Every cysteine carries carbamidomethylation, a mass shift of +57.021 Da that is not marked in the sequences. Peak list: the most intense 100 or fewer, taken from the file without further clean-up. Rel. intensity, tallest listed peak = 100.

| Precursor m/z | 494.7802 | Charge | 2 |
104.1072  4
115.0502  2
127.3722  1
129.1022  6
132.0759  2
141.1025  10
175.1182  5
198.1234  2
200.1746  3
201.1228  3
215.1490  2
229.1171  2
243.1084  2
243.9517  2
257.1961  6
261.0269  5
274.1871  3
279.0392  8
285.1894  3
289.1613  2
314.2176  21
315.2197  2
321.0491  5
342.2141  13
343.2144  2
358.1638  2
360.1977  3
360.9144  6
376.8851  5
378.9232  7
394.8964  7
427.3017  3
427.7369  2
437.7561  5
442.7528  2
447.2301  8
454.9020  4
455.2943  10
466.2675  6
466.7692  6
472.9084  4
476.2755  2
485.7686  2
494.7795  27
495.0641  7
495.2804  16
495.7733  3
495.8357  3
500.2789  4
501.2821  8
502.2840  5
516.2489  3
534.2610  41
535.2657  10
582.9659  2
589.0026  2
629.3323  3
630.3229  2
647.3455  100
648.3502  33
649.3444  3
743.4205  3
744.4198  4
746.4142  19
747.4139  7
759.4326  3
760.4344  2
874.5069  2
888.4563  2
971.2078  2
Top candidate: K(gg)VISSANR [near certain]
PTMs: a diglycine remnant of ubiquitin on K1 | Calculated monoisotopic mass: 987.5461 Da | Error: -0.3 ppm | Cleavages seen: 7 of 7 | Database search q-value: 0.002 | Precursor neutral mass: 987.546 Da
Fragment matches:
m/z 175.1182: y1
m/z 289.1613: y2
m/z 360.1977: y3
m/z 447.2301: y4
m/z 534.2610: y5
m/z 647.3455: y6
m/z 746.4142: y7
m/z 342.2141: b2
m/z 455.2943: b3
m/z 516.2489: y5-H2O
m/z 629.3323: y6-H2O
m/z 630.3229: y6-NH3
m/z 215.1490: a1
m/z 314.2176: a2
m/z 427.3017: a3
m/z 485.7686: p-H2O^2
m/z 494.7795: p^2
m/z 201.1228: int IS
m/z 315.2197: a2 isotope
m/z 343.2144: b2 isotope
m/z 495.2804: p^2 isotope
m/z 535.2657: y5 isotope
m/z 648.3502: y6 isotope
m/z 747.4139: y7 isotope

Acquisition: The biological material was derived from Homo sapiens. Conditions of this sample: strain: HCT116; material: cells; health: colon carcinoma; treatment: untreated; dose: 0 M; time: 0 min; extract: di-Gly peptide enrichment of TUBE-captured ubiquitylated proteins. Digest: trypsin. Note that the instrument was Q Exactive.